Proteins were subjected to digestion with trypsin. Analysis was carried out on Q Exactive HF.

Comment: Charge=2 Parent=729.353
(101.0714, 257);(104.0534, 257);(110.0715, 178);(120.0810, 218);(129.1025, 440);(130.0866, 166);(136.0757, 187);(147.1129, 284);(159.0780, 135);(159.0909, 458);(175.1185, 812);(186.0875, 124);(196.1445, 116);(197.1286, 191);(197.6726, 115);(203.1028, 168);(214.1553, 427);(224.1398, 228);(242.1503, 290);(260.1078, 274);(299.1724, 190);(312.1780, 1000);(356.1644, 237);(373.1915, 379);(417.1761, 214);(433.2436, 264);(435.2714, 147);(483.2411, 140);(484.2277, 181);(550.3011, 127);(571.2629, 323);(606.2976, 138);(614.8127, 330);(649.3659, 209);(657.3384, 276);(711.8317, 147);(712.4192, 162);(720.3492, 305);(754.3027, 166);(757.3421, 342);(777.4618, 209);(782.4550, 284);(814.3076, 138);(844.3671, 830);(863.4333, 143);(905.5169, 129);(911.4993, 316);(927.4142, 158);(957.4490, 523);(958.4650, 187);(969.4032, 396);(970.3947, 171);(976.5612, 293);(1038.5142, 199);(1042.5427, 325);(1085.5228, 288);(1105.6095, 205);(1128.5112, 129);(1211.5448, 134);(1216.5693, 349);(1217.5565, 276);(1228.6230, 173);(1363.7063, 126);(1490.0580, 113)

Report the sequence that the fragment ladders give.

Precursor m/z 729.353 at 2+ works out to 1456.691 Da neutral mass.

For the y series, read from the C-terminus and start from water plus a proton (19.018):
y1 175.1185: +156.1007 = R
y2 312.1780: +137.0595 = H
y4 484.2277: +172.0497 = perhaps D + G (order unknown)
y5 571.2629: +87.0352 = S
y6 757.3421: +186.0792 = W
y7 844.3671: +87.0250 = S
y8 957.4490: +113.0819 = L/I
y9 1085.5228: +128.0738 = Q
y10 1216.5693: +131.0465 = M
Last y -> MH+ (whole peptide): 241.13 = perhaps L/I + Q (order unknown)

b ions: N-terminus first, starting mass one proton (1.007):
b2 242.1503: +241.1430 = perhaps L/I + Q (order unknown)
b3 373.1915: +131.0412 = M

The steps fix {241.1430}MQLSWS{172.0497}HR, where a mass stands for residues that they leave open. Mass does not tell L from I, so L stands for either.

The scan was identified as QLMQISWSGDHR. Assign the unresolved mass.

241.1430: QL, 241.143 by calculation
172.0497: GD, 172.048 by calculation
Calculated mass 1456.688 Da; observed 1456.691 Da.

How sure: confident, 99%
Labelled peaks: 101.07 a1, 104.05 imm. M, 110.07 imm. H, 159.09 imm. W, 175.12 y1, 214.16 a2, 224.14 b2-H2O, 242.15 b2, 260.11 internal-MQ, 312.18 y2, 356.16 b3-NH3, 373.19 b3, 483.24 b4-H2O, 484.23 y4, 571.26 y5, 720.35 precursor-H2O++, 757.34 y6, 844.37 y7, 957.45 y8, 1085.52 y9, 1128.51 b10-H2O, 1216.57 y10